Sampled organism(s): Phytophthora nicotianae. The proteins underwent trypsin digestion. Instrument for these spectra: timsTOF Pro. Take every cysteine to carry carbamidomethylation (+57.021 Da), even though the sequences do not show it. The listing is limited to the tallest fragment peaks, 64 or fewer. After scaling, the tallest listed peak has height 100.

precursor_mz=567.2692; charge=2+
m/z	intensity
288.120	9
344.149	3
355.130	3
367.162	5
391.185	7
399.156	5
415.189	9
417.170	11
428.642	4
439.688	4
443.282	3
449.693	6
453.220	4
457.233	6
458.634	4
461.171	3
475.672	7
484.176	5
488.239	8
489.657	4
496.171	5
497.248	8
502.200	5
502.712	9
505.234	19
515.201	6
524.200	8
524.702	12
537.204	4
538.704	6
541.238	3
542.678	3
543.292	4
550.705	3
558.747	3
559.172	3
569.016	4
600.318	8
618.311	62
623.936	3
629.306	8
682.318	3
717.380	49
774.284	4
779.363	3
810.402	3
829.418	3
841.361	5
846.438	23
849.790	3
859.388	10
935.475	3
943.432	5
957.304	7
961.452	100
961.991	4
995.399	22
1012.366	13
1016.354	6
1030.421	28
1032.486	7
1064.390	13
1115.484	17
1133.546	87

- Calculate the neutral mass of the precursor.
  Neutral mass = 2 × (m/z − 1.00728) = 1132.524 Da.

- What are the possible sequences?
    TADEVINDKE	secure

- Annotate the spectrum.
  [(288.120, "b3"), (344.149, "internal-DEV"), (391.185, "y3"), (399.156, "b4-H2O"), (457.233, "internal-DEVI"), (618.311, "y5"), (717.380, "y6"), (841.361, "b8-NH3"), (943.432, "y8-H2O"), (961.452, "y8"), (1032.486, "y9")]

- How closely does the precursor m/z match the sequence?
  theoretical_mz=567.2697; error=-0.8 ppm.

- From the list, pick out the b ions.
  b3.

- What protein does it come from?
  mitochondrial processing peptidase (L915_07832, W2GXQ1), residues 430 to 439; it is shared, with other genes numbering 1.